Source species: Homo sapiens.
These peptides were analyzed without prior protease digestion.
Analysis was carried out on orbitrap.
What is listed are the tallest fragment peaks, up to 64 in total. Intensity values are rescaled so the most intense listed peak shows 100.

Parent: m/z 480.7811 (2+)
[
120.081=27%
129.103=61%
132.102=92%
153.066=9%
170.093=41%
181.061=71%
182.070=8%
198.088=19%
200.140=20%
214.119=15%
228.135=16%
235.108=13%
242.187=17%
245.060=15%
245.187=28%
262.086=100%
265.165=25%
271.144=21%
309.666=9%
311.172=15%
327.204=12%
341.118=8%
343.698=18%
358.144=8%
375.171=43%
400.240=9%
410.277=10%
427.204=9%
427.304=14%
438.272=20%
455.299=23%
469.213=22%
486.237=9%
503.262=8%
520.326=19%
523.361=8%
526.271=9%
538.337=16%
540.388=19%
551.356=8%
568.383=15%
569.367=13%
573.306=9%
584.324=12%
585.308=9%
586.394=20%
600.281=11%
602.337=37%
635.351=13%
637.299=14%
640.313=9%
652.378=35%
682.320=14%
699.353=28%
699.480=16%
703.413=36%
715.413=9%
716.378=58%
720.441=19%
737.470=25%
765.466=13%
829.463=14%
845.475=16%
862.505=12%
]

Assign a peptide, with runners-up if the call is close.
NM(+15.99)LKVNLI
Reliability: confident
Next best: none close

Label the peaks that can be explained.
132.102,y1
245.187,y2
586.394,y5
699.480,y6
262.086,b2
375.171,b3
503.262,b4
602.337,b5
716.378,b6
829.463,b7
569.367,y5-NH3
198.088,b2-CH4SO
245.060,b2-NH3
311.172,b3-CH4SO
358.144,b3-NH3
486.237,b4-NH3
538.337,b5-CH4SO
584.324,b5-H2O
585.308,b5-NH3
652.378,b6-CH4SO
699.353,b6-NH3
765.466,b7-CH4SO
327.204,int VNL
455.299,int LKVN

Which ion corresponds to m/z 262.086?
The identity of the m/z 262.086 peak is b2: the first 2 residues (NM), charge 1+.